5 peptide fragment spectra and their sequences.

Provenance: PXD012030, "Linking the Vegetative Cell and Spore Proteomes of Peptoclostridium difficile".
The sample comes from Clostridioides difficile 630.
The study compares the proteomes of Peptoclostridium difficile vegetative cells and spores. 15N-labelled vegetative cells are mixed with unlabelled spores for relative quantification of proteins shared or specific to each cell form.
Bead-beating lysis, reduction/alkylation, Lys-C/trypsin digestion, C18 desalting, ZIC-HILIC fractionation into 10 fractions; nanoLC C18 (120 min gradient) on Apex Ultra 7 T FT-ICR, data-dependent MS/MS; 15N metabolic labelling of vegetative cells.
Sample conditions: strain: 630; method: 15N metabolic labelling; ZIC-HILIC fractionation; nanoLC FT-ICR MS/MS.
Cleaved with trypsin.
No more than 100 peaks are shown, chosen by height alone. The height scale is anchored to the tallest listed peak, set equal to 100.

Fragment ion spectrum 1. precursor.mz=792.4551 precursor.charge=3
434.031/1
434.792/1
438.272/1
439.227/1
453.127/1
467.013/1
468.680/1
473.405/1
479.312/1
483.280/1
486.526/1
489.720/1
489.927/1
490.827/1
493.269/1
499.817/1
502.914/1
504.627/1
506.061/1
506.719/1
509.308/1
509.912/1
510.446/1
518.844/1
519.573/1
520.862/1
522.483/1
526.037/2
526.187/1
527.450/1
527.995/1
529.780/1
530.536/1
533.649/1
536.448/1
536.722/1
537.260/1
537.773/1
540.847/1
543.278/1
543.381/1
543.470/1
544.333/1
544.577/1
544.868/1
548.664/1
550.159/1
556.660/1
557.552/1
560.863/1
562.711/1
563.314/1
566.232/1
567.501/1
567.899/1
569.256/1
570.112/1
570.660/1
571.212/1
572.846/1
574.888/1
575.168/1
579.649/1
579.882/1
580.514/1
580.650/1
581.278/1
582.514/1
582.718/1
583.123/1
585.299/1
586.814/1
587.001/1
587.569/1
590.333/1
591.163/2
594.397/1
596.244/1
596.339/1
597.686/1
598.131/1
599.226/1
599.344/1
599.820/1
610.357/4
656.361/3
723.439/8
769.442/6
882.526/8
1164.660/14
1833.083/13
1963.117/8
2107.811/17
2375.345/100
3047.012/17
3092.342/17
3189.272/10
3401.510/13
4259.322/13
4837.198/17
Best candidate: GIDKEILIDTIEQALLTAYKK (fairly high, 90%)
Formula: C108H183N25O34
Cleavages seen: 9 of 20
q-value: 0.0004
From protein: Transcription termination/antitermination protein NusA (nusA, Q18BH2)
Precursor neutral mass: 2374.343 Da
Residues the ladder does not order: G1-E5, D9-I11, E12-L15, Y19-K21
Fragment annotation: 2375.345 [precursor]; 1164.660 [y(10)]; 1833.083 [y(16)]; 882.526 [b(8)]; 723.439 [y(6)]; 769.442 [b(7)]; 610.357 [y(5)]; 656.361 [b(6)]; 509.308 [y(4)]; 543.278 [b(5)]; 438.272 [y(3)]

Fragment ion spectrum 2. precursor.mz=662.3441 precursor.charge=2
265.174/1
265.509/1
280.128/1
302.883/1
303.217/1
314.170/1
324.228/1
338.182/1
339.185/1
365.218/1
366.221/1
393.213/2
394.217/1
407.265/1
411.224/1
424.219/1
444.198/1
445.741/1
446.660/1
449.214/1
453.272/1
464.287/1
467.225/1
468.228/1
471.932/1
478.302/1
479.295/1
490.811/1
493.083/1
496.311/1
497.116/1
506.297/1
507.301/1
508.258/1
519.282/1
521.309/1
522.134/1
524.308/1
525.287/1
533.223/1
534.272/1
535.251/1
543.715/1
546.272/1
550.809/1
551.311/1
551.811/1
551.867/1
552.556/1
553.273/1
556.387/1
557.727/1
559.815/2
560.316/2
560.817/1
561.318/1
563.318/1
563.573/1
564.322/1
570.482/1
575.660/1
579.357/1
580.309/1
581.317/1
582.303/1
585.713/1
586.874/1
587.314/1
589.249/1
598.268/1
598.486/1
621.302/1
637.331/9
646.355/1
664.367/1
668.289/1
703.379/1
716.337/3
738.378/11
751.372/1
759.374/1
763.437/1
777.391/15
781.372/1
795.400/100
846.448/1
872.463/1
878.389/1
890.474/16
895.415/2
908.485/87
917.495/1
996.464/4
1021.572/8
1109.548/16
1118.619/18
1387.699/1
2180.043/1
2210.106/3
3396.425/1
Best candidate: TILTNLDEYNK (fairly high, 90%)
Formula: C58H94N14O21
Cleavages seen: 6 of 10
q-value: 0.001
Precursor neutral mass: 1322.674 Da
Residues the ladder does not order: T1-I2, D7-E8, Y9-K11
Fragment annotation: 1109.548 [y(9)]; 996.464 [y(8)]; 895.415 [y(7)]; 781.372 [y(6)]; 668.289 [y(5)]; 878.389 [y(7)-NH3]; 535.251 [y(4)-H2O]; 546.272 [y(9)-H2O 2+]; 424.219 [y(3)]

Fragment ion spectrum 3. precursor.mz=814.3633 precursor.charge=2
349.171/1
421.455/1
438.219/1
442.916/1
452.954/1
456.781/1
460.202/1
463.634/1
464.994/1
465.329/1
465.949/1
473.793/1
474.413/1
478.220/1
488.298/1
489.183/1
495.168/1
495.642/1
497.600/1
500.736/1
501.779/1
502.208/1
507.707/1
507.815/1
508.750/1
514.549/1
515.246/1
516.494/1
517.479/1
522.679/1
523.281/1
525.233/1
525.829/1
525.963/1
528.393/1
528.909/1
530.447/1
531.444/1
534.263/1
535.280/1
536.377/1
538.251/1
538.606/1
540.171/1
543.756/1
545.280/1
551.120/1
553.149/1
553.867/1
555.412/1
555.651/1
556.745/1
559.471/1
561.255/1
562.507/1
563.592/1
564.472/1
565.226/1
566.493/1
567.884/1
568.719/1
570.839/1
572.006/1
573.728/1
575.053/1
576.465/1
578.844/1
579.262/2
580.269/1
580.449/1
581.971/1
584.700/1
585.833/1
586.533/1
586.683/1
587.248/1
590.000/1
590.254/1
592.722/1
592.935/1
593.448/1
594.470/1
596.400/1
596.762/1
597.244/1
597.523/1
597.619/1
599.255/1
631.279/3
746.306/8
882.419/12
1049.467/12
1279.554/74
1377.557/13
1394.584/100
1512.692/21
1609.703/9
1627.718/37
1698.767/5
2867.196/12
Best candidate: DTGSNRDFGVTEDSK (fairly high, 90%)
Formula: C65H102N20O29
Cleavages seen: 7 of 14
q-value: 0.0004
From protein: Spore coat protein-manganese catalase (cotG, Q186C1)
Precursor neutral mass: 1626.712 Da
Residues the ladder does not order: T2-R6, F8-V10, S14-K15
Fragment annotation: 1394.584 [b(13)]; 1279.554 [b(12)]; 1627.718 [precursor]; 1512.692 [y(14)]; 1377.557 [b(13)-NH3]; 1049.467 [b(10)]; 882.419 [y(8)]; 746.306 [b(7)]; 631.279 [b(6)]; 579.262 [y(5)]; 561.255 [y(5)-H2O]; 349.171 [y(3)]; 580.269 [y(5) iso1]; 478.220 [y(4)]; 460.202 [y(4)-H2O]; 525.233 [b(10) 2+]

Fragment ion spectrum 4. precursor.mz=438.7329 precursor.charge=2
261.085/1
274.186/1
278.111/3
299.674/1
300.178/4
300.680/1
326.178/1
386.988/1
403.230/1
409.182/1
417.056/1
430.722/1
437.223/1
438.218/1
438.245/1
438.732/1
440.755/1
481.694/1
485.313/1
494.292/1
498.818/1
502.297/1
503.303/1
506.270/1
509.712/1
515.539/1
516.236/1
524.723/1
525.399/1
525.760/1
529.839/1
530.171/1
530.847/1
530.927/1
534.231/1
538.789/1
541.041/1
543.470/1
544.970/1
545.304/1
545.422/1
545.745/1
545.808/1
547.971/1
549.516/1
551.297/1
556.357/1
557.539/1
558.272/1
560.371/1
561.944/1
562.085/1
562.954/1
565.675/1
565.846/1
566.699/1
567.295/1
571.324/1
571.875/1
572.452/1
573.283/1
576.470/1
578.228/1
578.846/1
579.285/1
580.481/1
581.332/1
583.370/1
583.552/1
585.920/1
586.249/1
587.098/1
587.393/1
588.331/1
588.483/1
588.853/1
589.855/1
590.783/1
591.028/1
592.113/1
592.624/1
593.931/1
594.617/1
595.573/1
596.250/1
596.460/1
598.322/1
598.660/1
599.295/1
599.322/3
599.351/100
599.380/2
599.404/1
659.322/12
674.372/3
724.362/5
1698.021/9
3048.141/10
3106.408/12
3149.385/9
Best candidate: YNPVEVR (fairly high, 95%)
Formula: C39H61N11O12
Cleavages seen: 4 of 6
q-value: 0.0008
From protein: Large ribosomal subunit protein bL31 (rpmE, Q180Y7)
Precursor neutral mass: 875.451 Da
Residues the ladder does not order: Y1-N2, V6-R7
Fragment annotation: 599.351 [y(5)]; 300.178 [y(5) 2+]; 278.111 [b(2)]; 438.732 [precursor 2+]; 403.230 [y(3)]; 586.249 [b(5)-NH3]; 502.297 [y(4)]; 274.186 [y(2)]; 300.680 [y(5) 2+ iso1]; 261.085 [b(2)-NH3]; 503.303 [y(4) iso1]

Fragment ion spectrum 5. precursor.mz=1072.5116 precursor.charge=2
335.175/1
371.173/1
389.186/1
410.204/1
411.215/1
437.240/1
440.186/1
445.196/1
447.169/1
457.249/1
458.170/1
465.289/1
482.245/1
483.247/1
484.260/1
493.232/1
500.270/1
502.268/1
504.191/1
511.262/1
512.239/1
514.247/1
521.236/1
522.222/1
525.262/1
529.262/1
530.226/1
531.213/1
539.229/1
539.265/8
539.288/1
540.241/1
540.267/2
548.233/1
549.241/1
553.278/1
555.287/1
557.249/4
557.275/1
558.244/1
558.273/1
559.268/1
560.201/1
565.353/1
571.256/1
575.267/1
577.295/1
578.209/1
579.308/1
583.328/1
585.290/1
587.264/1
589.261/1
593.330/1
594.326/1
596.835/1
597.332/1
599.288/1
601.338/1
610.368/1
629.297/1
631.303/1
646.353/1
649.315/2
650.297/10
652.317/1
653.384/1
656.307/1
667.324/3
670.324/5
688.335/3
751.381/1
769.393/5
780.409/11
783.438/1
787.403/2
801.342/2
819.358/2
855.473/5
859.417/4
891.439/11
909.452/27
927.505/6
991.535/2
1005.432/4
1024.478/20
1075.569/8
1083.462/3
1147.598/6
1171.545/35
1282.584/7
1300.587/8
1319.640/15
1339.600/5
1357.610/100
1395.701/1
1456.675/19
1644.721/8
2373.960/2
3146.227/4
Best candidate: ADLVTGMVGEFDELQGFMGK (high, 99%)
Formula: C94H146N22O31S2
Cleavages seen: 12 of 19
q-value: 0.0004
From protein: Glycine--tRNA ligase beta subunit (glyS, Q182B8)
Precursor neutral mass: 2143.009 Da
Residues the ladder does not order: A1-T5, G6-M7, M18-K20
Fragment annotation: 1357.610 [y(12)]; 1171.545 [y(10)]; 909.452 [y(8)]; 1024.478 [y(9)]; 1456.675 [y(13)]; 780.409 [y(7)]; 891.439 [y(8)-H2O]; 650.297 [y(6)-NH3]; 539.265 [y(5)]; 1300.587 [y(11)]; 1282.584 [y(11)-H2O]; 670.324 [b(7)-H2O]; 1339.600 [y(12)-H2O]; 769.393 [b(8)-H2O]; 667.324 [y(6)]; 688.335 [b(7)]; 540.267 [y(5) iso1]; 787.403 [b(8)]; 482.245 [y(4)]; 335.175 [y(3)]; 483.247 [y(4) iso1]; 500.270 [b(5)]; 539.288 [b(6)-H2O]; 389.186 [internal-VTGM]